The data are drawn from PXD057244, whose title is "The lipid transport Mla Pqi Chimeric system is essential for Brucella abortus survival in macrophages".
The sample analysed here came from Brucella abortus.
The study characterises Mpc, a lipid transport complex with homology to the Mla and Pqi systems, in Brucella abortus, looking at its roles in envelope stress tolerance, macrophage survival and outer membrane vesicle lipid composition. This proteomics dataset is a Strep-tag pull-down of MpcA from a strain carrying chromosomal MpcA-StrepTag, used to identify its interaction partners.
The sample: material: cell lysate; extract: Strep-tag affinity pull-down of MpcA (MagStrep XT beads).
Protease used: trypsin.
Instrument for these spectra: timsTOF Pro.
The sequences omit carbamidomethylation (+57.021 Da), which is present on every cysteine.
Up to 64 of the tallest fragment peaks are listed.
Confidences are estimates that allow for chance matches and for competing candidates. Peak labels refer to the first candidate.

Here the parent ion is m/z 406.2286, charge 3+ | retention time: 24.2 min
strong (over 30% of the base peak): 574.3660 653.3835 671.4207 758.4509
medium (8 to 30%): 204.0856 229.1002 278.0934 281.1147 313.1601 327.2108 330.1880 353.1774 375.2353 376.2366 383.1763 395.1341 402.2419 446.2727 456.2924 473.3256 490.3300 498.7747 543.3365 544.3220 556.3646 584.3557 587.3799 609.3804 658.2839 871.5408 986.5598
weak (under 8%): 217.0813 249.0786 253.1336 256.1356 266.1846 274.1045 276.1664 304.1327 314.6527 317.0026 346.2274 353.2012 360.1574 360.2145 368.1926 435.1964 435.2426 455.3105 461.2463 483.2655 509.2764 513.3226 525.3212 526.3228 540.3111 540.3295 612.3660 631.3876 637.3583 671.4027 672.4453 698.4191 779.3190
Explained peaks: y4 473.3256 | y5 +T 574.3660 | y6 +P 671.4207 | y7 +S 758.4509 | y8 +L 871.5408 | y9 +D 986.5598 | y4-18 455.3105 | y4-17 456.2924 | y5-18 556.3646 | y6-18(2+) 327.2108 | MDL internal 360.1574
Ranked matches:
1. VMDLSPTGIRK | confident, 99%
Modifications: none | Chemical formula: C52H93N15O16S | Calculated mass: 1215.6645 Da | Intensity explained: 37% | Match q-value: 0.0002 | Source protein: Methionine adenosyltransferase (metK, Q57AA5) | Species: Brucella abortus | Measured neutral mass: 1215.664 Da